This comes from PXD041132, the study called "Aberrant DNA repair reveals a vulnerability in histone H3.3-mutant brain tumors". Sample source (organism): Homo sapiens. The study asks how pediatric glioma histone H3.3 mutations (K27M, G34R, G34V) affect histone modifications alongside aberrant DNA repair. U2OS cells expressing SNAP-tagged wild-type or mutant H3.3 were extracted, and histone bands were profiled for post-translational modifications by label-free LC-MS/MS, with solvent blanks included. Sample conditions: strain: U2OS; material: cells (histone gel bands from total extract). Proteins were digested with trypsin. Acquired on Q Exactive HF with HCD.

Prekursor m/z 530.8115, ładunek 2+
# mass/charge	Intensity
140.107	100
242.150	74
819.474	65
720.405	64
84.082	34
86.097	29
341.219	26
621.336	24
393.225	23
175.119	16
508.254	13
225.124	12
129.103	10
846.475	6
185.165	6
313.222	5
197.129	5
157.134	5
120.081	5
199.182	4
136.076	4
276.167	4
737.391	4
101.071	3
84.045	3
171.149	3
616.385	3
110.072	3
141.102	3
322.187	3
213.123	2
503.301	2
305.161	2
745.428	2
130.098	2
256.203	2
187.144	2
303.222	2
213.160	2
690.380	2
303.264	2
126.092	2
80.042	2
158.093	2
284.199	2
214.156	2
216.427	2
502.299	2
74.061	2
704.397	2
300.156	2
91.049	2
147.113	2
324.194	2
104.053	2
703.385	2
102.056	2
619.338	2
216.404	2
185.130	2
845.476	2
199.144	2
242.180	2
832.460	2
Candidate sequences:
#1 GK(+56.03)VVIDAFR - probable
Modifications: propionylation on K2
Theoretical neutral mass: 1059.6077 Da
Error: +0.7 ppm
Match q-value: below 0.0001
Species: Homo sapiens
Order taken from the database: none
Identified fragments:
ion	m/z
b2	242.150
y7	819.474
y6	720.405
L/I immonium	86.097
b3	341.219
y5	621.336
y3	393.225
y1	175.119
y4	508.254
b2-NH3	225.124
internal-VI-CO	185.165
a3	313.222
F immonium	120.081
internal-VV-CO	171.149
y2	322.187
y2-NH3	305.161
internal-K(+56.03)V-CO	256.203
internal-VI	213.160
y1-NH3	158.093
internal-K(+56.03)V	284.199
a2	214.156
y8++	502.299
internal-IDA	300.156
b3-NH3	324.194
y6-NH3	703.385
internal-VV	199.144